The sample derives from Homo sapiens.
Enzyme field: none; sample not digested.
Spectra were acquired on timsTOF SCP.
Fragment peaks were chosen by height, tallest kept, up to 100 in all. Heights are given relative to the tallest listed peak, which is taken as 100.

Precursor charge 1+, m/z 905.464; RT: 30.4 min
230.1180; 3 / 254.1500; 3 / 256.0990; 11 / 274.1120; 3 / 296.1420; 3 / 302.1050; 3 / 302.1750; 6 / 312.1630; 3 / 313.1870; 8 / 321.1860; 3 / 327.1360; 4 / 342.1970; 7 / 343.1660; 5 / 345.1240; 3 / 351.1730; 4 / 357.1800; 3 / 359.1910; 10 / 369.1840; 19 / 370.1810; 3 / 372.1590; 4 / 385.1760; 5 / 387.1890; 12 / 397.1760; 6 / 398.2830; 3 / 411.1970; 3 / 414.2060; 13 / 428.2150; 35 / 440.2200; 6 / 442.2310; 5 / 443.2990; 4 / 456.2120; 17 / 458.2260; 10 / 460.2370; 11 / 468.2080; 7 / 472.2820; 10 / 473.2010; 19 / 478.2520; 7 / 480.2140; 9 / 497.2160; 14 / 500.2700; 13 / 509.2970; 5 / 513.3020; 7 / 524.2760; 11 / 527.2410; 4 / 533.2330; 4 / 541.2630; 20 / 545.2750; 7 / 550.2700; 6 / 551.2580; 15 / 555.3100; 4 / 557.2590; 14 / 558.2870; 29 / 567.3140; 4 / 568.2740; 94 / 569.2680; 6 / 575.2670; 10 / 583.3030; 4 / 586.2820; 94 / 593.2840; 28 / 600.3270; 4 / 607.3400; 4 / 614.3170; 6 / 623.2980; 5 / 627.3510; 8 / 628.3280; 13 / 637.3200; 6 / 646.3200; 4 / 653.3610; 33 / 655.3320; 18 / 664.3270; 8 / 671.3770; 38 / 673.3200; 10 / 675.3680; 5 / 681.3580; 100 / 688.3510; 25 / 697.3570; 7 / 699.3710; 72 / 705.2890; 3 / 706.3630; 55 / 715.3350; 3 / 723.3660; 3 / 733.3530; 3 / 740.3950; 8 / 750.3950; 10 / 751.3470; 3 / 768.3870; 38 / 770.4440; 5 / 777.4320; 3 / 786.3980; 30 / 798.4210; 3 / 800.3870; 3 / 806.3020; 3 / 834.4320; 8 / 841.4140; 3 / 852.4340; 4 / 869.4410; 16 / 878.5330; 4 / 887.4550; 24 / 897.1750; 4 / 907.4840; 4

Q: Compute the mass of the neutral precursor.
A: 904.457 Da; that is (m/z − 1.00728) times 1.

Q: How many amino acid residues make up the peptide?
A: 9 residues.

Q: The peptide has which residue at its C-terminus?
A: Threonine, i.e. T.

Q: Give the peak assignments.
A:
302.1750  y3-18
313.1870  b3
357.1800  int(QID)
359.1910  int(GTLS)
387.1890  int(IDGT)
411.1970  b4-17
414.2060  int(QIDG)
428.2150  b4
460.2370  y5-18
468.2080  b5-17
478.2520  y5
558.2870  a6
568.2740  b6-18
569.2680  b6-17
575.2670  y6-18
586.2820  b6
593.2840  y6
671.3770  a7
681.3580  b7-18
688.3510  y7-18
699.3710  b7
706.3630  y7
768.3870  b8-18
786.3980  b8
834.4320  y8
887.4550  precursor-18

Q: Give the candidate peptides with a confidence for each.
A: {"AQIDGTLST": "very high"}